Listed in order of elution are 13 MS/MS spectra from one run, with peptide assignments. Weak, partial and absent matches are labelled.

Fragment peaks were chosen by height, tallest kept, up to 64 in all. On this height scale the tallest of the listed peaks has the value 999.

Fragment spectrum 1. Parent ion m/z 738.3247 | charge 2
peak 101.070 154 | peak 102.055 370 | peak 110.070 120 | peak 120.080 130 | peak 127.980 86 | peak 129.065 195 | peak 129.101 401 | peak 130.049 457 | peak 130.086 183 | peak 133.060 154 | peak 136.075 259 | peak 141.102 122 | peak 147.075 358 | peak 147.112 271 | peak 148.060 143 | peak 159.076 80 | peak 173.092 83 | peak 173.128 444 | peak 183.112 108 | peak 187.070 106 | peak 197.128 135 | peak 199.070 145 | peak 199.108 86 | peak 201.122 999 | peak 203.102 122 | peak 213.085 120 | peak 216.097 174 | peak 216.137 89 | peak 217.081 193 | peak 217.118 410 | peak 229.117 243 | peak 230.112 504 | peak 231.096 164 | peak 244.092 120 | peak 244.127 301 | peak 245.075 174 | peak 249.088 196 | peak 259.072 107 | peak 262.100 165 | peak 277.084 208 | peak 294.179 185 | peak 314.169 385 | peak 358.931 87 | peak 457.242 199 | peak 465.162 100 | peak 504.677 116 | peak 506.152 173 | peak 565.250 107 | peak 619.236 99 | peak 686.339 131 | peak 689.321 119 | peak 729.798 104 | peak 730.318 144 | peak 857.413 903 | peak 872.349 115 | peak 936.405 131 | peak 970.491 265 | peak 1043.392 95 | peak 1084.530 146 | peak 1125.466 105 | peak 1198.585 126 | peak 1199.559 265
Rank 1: M(+15.99)EN(+0.98)NLGNTQYFK
Confidence in the match: 90%
Also possible: M(+15.99)ENN(+0.98)LGNTQYFK (10%)
These differ only in where the modification sits.
PTMs: oxidation on M1 and deamidation on N3
Calculated monoisotopic mass: 1474.6398 Da
Residues whose order the peaks leave open: M1-E2, G6-Q9
Marked peaks, assuming the first:
857.413	y7+
129.101	y1-H2O+
102.055	imm. E
147.112	y1+
970.491	y8+
1199.559	y10+
136.075	imm. Y
277.084	b2+
457.242	y3+
249.088	a2+
294.179	y2+
130.086	y1-NH3+
506.152	b4+
101.070	imm. Q
1084.530	y9+
120.080	imm. F
213.085	b2-CH4SO+
259.072	b2-H2O+
619.236	b5+

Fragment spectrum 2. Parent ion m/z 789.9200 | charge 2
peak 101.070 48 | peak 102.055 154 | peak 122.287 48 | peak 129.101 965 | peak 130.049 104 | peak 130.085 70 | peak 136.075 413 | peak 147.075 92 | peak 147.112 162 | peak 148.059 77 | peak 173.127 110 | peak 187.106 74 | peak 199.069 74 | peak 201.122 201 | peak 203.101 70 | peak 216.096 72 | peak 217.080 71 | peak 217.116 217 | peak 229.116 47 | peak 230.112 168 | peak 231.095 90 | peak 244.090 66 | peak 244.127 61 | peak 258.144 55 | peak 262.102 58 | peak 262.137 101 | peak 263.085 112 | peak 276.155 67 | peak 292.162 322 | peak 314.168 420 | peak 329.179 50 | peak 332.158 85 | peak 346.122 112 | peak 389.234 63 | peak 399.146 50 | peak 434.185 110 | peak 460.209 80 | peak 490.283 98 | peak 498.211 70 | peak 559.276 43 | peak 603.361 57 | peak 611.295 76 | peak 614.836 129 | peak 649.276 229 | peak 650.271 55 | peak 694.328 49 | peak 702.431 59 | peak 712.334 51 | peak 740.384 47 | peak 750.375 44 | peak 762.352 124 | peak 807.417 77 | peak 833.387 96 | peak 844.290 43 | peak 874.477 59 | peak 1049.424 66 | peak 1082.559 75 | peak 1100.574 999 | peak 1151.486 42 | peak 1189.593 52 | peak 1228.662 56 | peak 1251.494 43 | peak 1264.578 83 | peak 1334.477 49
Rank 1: VSYKPEGDVLTIEK at M+1
Confidence in the match: 90%
PTMs: none
Calculated monoisotopic mass: 1576.8348 Da
Residues whose order the peaks leave open: V1-S2, P5-E6, G7-D8
Marked peaks:
1100.574	y10+
129.101	y1-H2O+
136.075	imm. Y
147.112	y1+
102.055	imm. E
614.836	y11++
490.283	y4+
332.158	b3-H2O+
611.295	int PEGDVL
1082.559	y10-H2O+
187.106	b2+
130.085	y1-NH3+
498.211	int PEGDV
276.155	y2+
389.234	y3+
874.477	y8+
702.431	y6+
603.361	y5+
1228.662	y11+
258.144	y2-H2O+
1189.593	b11+
399.146	int PEGD

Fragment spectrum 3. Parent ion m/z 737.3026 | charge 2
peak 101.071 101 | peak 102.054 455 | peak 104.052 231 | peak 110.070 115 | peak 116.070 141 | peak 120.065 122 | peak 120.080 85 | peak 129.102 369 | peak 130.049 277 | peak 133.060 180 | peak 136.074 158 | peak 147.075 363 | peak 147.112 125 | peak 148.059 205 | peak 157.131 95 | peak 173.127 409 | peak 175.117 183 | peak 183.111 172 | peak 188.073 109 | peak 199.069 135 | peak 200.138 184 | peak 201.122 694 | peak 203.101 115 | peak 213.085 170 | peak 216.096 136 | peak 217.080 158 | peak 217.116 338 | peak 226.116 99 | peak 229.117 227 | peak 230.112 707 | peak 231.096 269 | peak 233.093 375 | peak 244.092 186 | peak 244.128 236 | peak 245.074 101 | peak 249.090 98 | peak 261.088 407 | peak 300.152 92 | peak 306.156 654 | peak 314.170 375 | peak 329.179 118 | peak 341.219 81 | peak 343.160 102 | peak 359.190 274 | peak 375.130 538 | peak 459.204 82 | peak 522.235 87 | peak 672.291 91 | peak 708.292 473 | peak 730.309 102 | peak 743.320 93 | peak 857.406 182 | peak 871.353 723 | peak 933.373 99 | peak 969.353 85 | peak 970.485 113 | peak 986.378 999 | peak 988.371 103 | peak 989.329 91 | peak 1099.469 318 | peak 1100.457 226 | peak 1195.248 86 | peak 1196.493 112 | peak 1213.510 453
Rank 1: MENIDYGETDMR
Confidence in the match: 99%
PTMs: none
Calculated monoisotopic mass: 1472.5912 Da
Residues whose order the peaks leave open: M1-E2, G7-D10
Marked peaks:
986.378	y8+
871.353	y7+
306.156	y2+
375.130	b3+
708.292	y6+
102.054	imm. E
1213.510	y10+
261.088	b2+
233.093	a2+
1099.469	y9+
104.052	imm. M
175.117	y1+
136.074	imm. Y
343.160	int NID
969.353	y8-NH3+

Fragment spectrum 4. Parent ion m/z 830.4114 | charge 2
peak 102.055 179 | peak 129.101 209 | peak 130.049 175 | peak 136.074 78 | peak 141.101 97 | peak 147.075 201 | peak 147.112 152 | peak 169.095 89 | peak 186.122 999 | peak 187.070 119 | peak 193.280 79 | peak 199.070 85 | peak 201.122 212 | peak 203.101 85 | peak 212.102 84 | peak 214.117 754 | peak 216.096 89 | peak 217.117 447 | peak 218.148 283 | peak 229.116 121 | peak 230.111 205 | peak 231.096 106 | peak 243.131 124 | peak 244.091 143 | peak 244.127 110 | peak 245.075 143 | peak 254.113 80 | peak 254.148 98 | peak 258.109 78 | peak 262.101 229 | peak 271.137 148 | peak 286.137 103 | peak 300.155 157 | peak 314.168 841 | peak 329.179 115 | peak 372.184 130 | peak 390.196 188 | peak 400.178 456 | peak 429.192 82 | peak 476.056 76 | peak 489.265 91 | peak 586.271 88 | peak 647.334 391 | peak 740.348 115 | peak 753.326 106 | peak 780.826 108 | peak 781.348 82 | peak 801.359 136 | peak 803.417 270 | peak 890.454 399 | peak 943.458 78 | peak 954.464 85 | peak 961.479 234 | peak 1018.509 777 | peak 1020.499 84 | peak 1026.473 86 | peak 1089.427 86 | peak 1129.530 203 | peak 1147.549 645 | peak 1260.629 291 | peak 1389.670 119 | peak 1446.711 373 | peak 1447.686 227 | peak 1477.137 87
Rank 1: NVGEIEGASGVGTVGN(+0.98)AK
Confidence in the match: 98%
PTMs: deamidation on N16
Calculated monoisotopic mass: 1658.8111 Da
Residues whose order the peaks leave open: N1-V2, G10-V11, G12-T13, G15-N16
Marked peaks:
186.122	a2+
1018.509	y12+
214.117	b2+
1147.549	y13+
400.178	b4+
890.454	y10+
647.334	y7+
1446.711	y16+
1260.629	y14+
218.148	y2+
803.417	y9+
961.479	y11+
201.122	y2-NH3+
129.101	y1-H2O+
1129.530	y13-H2O+
390.196	y4+
102.055	imm. E
300.155	int GEI
147.112	y1+
271.137	b3+
244.091	int GN(+0.98)A
372.184	y4-H2O+
243.131	int EI
1389.670	y15+
187.070	int GE
244.127	int SGV
753.326	b8-NH3+
286.137	int VGE
489.265	y5+
216.096	int GAS
429.192	int GEIE
254.113	b3-NH3+
258.109	int EGA

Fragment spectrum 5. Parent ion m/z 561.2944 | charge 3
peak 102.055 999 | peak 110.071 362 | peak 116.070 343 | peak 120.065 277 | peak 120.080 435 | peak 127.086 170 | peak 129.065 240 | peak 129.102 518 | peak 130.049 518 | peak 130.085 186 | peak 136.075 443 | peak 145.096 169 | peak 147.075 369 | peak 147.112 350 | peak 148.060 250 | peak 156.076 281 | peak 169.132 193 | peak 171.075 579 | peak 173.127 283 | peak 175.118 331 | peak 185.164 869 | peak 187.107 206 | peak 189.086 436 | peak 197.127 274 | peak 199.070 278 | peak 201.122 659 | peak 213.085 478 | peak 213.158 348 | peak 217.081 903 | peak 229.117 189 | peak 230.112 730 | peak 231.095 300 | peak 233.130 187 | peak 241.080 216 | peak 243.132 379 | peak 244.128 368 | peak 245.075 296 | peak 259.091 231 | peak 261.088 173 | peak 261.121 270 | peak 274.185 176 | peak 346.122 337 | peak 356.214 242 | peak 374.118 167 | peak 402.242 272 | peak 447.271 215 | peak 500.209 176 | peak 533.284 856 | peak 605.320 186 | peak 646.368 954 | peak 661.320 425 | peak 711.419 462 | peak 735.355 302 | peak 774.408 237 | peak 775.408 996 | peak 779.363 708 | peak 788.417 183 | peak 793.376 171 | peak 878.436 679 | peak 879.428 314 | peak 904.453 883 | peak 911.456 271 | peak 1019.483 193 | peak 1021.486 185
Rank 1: LVMEVAQHIGNN(+0.98)TVR
Confidence in the match: 45%
Also possible: LVMEVAQHIGN(+0.98)NTVR (40%)
These differ only in where the modification sits.
Marked peaks, assuming the first:
102.055	imm. E
185.164	a2+
661.320	y6+
110.071	imm. H
213.158	b2+
175.118	y1+
735.355	y13++
911.456	y8+
774.408	y7+
605.320	y11++
274.185	y2+

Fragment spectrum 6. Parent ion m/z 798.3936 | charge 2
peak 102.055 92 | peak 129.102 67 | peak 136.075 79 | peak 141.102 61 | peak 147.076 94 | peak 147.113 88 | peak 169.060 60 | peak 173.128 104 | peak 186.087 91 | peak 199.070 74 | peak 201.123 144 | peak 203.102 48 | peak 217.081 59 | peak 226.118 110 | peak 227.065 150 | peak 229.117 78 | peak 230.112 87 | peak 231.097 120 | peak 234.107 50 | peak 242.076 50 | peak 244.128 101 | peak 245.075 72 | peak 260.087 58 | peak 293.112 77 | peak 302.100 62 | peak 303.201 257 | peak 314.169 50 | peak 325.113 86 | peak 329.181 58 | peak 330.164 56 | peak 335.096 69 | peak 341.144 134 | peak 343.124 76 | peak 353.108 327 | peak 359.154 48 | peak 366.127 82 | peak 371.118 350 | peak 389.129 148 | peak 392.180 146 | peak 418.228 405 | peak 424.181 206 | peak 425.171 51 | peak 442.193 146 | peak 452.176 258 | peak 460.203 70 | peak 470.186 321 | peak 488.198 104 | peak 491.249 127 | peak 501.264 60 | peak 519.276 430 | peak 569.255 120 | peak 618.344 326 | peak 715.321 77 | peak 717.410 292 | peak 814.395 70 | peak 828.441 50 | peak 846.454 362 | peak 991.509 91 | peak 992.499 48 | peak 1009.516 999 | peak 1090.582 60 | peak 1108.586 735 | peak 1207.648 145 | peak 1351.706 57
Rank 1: EDGSVVYEVVTN(+0.98)GVK
Confidence in the match: 99%
PTMs: deamidation on N12
Calculated monoisotopic mass: 1594.7726 Da
Residues whose order the peaks leave open: E1-D2, G13-V14
Marked peaks:
1009.516	y9+
1108.586	y10+
519.276	y5+
418.228	y4+
846.454	y8+
371.118	b4-H2O+
618.344	y6+
470.186	b5-H2O+
717.410	y7+
303.201	y3+
227.065	b2-H2O+
389.129	b4+
392.180	int VYE
1207.648	y11+
201.123	int VT
491.249	int VVYE
569.255	b6-H2O+
226.118	int GSV-H2O
173.128	int VT-CO
488.198	b5+
244.128	int GSV
102.055	a1+
991.509	y9-H2O+
147.113	y1+
136.075	imm. Y
229.117	int EV
293.112	int YE
245.075	b2+
460.203	a5+
129.102	y1-H2O+
302.100	b3+
1090.582	y10-H2O+
501.264	y5-H2O+
217.081	a2+
260.087	int DGS
1351.706	y13+
242.076	int DGS-H2O
828.441	y8-H2O+
992.499	y9-NH3+
359.154	int DGSV

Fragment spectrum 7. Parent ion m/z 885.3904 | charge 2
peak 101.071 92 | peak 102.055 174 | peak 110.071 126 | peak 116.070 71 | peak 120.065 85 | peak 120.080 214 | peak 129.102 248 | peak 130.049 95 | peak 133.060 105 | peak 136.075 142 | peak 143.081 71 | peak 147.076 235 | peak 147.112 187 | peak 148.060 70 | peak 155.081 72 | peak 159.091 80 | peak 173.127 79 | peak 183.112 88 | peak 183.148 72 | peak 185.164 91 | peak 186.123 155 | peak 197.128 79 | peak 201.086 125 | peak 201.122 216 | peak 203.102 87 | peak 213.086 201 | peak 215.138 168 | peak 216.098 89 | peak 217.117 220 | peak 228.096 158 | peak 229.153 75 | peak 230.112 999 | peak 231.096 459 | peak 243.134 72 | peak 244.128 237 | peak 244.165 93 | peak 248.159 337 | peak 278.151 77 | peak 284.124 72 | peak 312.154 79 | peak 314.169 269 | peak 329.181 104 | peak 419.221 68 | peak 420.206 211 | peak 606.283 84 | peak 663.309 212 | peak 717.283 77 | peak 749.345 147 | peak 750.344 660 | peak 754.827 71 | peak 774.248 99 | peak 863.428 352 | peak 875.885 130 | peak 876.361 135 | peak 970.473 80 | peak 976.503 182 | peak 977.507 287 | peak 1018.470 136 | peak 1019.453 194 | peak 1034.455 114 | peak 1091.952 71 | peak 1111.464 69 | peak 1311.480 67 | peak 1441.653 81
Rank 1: SCAAAGTECLISGWGN[+0.9840]TK
Confidence in the match: 90%
Marked peaks:
230.112	int AGT
750.344	y7+
863.428	y8+
248.159	y2+
129.102	y1-H2O+
663.309	y6+
420.206	y4+
147.112	y1+
976.503	y9+
102.055	imm. E
606.283	y5+
159.091	imm. W

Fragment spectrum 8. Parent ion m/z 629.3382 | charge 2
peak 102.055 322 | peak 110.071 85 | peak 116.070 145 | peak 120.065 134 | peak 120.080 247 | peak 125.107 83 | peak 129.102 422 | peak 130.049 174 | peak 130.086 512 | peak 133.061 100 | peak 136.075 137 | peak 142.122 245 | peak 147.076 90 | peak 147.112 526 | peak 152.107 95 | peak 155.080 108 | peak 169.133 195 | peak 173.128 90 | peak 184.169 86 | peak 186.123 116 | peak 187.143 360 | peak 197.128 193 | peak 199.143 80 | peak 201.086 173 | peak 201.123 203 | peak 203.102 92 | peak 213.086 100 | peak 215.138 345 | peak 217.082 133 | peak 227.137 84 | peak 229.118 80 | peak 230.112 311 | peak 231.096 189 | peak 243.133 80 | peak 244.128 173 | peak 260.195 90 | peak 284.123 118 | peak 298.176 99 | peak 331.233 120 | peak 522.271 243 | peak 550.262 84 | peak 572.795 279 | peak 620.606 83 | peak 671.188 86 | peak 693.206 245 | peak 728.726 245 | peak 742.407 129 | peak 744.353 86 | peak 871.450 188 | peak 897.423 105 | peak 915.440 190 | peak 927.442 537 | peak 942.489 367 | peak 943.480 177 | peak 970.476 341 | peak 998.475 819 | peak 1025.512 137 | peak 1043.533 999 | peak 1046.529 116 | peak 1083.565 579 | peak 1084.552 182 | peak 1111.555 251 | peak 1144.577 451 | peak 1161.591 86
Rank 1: LTTAEFIEAIK with a sodium ion in place of a proton (+21.982 Da); the site is not settled
Confidence in the match: 90%
Marked peaks:
1043.533	y9+
998.475	b9+
1083.565	a10+
927.442	b8+
147.112	y1+
130.086	y1-NH3+
1144.577	y10+
129.102	y1-H2O+
942.489	y8+
187.143	a2+
215.138	b2+
970.476	a9+
102.055	imm. E
572.795	y10++
1111.555	b10+
120.080	imm. F
522.271	y9++
197.128	b2-H2O+
871.450	y7+
201.086	int AE
1025.512	y9-H2O+
742.407	y6+
331.233	y3+
298.176	y5++
203.102	int TT
260.195	y2+

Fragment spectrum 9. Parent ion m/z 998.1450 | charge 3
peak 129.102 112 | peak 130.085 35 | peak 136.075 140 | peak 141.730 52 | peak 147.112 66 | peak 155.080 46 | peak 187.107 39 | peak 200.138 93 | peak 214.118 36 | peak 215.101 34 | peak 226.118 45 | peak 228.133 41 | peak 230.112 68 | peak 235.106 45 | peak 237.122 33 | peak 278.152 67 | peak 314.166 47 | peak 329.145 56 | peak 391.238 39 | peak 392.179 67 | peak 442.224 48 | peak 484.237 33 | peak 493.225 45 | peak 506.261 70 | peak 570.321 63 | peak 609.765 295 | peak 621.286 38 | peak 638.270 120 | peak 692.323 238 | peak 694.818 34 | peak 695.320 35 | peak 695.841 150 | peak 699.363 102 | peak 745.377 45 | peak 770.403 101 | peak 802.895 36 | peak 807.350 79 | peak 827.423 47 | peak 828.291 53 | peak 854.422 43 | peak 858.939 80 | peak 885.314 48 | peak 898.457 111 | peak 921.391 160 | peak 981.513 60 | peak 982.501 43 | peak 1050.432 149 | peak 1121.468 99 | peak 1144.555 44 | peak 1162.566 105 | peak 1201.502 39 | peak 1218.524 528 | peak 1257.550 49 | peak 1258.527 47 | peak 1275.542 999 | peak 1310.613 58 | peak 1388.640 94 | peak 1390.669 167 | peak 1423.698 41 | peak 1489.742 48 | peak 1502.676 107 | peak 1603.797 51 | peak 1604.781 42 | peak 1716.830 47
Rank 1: AKEQLEAGATYLDVNIGPAENDGEDLMK at M+1
Confidence in the match: 99%
PTMs: none
Calculated monoisotopic mass: 2990.4179 Da
Residues whose order the peaks leave open: A1-K2, E3-L5, T10-Y11, L12-D13, G23-E24
Marked peaks:
1275.542	y12+
1218.524	y11+
609.765	y11++
692.323	y6+
1390.669	b13+
921.391	y8+
695.841	b13++
1050.432	y9+
136.075	imm. Y
638.270	y12++
129.102	y1-H2O+
898.457	b9+
1502.676	y14+
1162.566	b11+
699.363	b6+
770.403	b7+
1121.468	y10+
200.138	b2+
858.939	b16++
807.350	y7+
506.261	y4+
230.112	int GAT
278.152	y2+
392.179	int YLD
147.112	y1+
570.321	b5+
329.145	int DVN
1603.797	b15+
1489.742	b14+
442.224	int QLEA
1258.527	y12-NH3+
827.423	b8+
314.166	int LEA
155.080	int GP
226.118	int GPA
745.377	b14++
493.225	int TYLD
1144.555	b11-H2O+
228.133	int NI
1201.502	y11-NH3+
391.238	y3+
187.107	int DV-CO
214.118	int VN
695.320	y13++ 13C
130.085	y1-NH3+
694.818	y13++
215.101	int DV

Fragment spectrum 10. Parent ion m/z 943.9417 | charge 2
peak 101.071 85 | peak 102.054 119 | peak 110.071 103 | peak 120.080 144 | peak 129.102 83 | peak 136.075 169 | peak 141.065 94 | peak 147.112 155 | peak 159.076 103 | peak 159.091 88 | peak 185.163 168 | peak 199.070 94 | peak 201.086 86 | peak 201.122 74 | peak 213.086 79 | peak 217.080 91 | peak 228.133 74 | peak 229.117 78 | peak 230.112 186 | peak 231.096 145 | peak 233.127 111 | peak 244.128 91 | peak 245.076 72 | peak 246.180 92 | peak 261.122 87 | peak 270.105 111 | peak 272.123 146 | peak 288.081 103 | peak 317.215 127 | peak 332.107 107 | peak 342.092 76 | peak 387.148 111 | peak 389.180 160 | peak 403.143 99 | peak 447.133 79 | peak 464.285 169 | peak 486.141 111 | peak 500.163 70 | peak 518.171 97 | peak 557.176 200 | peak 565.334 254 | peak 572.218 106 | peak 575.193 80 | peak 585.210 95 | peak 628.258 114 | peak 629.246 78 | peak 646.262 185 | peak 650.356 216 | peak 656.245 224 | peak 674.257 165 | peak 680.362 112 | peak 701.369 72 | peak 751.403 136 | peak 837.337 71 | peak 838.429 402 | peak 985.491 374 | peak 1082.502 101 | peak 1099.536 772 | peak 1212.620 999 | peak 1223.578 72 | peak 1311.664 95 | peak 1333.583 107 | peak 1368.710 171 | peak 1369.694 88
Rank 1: ASEDDGVINFSADTFAVK at M+1
Confidence in the match: 99%
PTMs: none
Calculated monoisotopic mass: 1884.8741 Da
Residues whose order the peaks leave open: A1-S2, E3-D4
Marked peaks:
1212.620	y11+
1099.536	y10+
838.429	y8+
985.491	y9+
565.334	y5+
656.245	b7-H2O+
557.176	b6-H2O+
646.262	a7+
1368.710	y13+
464.285	y4+
674.257	b7+
147.112	y1+
272.123	int DGV
120.080	imm. F
751.403	y7+
317.215	y3+
102.054	imm. E
680.362	y6+
270.105	b3-H2O+
387.148	int DDGV
332.107	int SED
159.076	b2+
288.081	int DDG
1082.502	y10-NH3+
403.143	b4+
518.171	b5+
199.070	int SE-H2O
141.065	b2-H2O+
246.180	y2+
217.080	int SE
129.102	y1-H2O+
575.193	b6+
447.133	int SEDD
228.133	int IN
245.076	int ED
500.163	b5-H2O+

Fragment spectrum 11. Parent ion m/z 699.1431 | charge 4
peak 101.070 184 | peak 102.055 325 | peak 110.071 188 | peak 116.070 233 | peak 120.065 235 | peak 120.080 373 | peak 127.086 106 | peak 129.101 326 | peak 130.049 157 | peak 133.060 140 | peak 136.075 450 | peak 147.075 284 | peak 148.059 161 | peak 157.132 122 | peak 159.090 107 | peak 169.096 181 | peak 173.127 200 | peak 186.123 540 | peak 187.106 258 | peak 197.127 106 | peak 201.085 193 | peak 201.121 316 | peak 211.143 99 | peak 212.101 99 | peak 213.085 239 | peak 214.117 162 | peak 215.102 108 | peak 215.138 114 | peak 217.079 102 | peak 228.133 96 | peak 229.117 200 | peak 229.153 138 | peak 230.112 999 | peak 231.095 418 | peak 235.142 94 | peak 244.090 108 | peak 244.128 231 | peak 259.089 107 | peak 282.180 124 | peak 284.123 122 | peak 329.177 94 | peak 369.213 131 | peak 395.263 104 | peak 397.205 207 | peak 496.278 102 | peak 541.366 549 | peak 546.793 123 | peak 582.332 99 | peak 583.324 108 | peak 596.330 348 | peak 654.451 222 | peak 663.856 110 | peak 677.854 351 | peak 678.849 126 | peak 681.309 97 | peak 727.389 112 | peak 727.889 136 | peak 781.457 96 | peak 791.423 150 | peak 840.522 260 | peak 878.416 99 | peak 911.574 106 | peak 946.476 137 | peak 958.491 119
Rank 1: KIPVHPEQYVYVQVSNAWIPAILK at M+1
Confidence in the match: 85%
PTMs: none
Calculated monoisotopic mass: 2791.5425 Da
Residues whose order the peaks leave open: K1-Y9, V14-N16, P20-K24
Marked peaks:
541.366	y5+
136.075	imm. Y
677.854	b11++
596.330	b10++
129.101	y1-H2O+
102.055	imm. E
840.522	y7+
654.451	y6+
110.071	imm. H
101.070	imm. Q
791.423	b13++
727.889	b12++ 13C
282.180	int IPA
546.793	b9++
727.389	b12++
159.090	imm. W
911.574	y8+
395.263	int IPAI
211.143	b4-NH3++

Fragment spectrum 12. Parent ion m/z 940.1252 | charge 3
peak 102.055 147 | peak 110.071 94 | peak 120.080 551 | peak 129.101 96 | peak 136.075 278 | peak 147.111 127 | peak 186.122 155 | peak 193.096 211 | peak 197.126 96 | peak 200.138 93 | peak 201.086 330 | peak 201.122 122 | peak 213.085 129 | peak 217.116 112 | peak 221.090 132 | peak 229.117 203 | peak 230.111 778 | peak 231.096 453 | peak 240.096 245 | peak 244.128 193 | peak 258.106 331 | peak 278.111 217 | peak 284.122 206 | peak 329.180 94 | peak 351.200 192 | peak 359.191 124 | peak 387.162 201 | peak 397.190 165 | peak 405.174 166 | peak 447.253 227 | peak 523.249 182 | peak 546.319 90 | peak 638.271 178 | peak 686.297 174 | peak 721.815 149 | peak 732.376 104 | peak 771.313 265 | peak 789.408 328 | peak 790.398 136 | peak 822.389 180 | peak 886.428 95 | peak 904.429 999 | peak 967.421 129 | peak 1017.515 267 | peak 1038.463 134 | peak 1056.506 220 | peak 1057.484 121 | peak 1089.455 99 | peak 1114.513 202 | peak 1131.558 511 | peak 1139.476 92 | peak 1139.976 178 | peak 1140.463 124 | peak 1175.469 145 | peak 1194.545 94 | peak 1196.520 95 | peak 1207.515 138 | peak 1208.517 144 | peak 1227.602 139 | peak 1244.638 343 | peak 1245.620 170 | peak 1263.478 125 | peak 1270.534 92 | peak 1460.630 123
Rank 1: EQFPDATEEQITAILNIN(+0.98)GADVTQAK at M+1
Confidence in the match: 75%
Also possible: EQFPDATEEQ(+0.98)ITAILNIN(+0.98)GADVTQAK (5%)
Either deamidation, or the instrument picked a heavier isotope.
Marked peaks, assuming the first:
904.429	y9+
230.111	a2+
120.080	imm. F
1131.558	y11+
231.096	int TE
1244.638	y12+
258.106	b2+
789.408	y8+
1017.515	y10+
240.096	b2-H2O+
447.253	y4+
284.122	int PDA
229.117	int IN(+0.98)
387.162	b3-H2O+
405.174	b3+
102.055	a1+
1175.469	b10+
1227.602	y12-NH3+
213.085	int PD
147.111	y1+
1460.630	b13+
201.122	y2-NH3+
732.376	y7+
129.101	y1-H2O+
886.428	y9-H2O+
329.180	y3-NH3+
200.138	y2-H2O+
546.319	y5+

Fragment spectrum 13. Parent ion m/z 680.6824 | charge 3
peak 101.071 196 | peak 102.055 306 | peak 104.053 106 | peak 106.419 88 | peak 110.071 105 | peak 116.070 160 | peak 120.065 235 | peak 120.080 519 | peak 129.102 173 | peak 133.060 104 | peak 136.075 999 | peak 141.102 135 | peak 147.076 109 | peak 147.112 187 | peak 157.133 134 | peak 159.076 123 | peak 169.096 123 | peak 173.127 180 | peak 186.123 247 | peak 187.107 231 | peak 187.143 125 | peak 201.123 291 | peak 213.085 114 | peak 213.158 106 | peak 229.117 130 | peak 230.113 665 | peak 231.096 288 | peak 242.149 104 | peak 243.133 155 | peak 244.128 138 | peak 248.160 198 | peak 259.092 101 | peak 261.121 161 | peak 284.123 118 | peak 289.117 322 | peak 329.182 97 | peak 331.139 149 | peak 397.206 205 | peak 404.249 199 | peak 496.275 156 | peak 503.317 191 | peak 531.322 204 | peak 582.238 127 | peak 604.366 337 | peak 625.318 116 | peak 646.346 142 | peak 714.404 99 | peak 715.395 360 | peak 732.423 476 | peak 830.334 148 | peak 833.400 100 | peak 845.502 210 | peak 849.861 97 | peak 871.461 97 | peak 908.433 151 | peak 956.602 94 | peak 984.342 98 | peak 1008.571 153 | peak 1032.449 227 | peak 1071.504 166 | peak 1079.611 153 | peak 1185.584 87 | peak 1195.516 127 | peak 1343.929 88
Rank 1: GN(+0.98)GFEQDVIAYLQTVGVTK
Confidence in the match: 85%
Also possible: GNGFEQ(+0.98)DVIAYLQTVGVTK (10%)
These differ only in where the modification sits.
PTMs: deamidation on N2
Calculated monoisotopic mass: 2039.0211 Da
Residues whose order the peaks leave open: G1-I9, G16-V17
Marked peaks, assuming the first:
136.075	imm. Y
120.080	imm. F
732.423	y7+
715.395	y7-NH3+
604.366	y6+
102.055	imm. E
1032.449	b10+
845.502	y8+
404.249	y4+
248.160	y2+
101.071	imm. Q
503.317	y5+
147.112	y1+
129.102	y1-H2O+
116.070	y2-NH3++
496.275	y9-NH3++
1079.611	y10+
1008.571	y9+
830.334	b8-H2O+
1195.516	b11+
714.404	y7-H2O+
329.182	int QTV

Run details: Organism: Blautia producta ATCC 27340 = DSM 2950. Sample details: strain: DSM 2950; genome: CP039126; material: cells; time: exponential phase; medium: YCFA; extract: low-molecular-weight fraction, basic depletion (ACN/TEAB). Digest: trypsin. The data were collected using HCD fragmentation.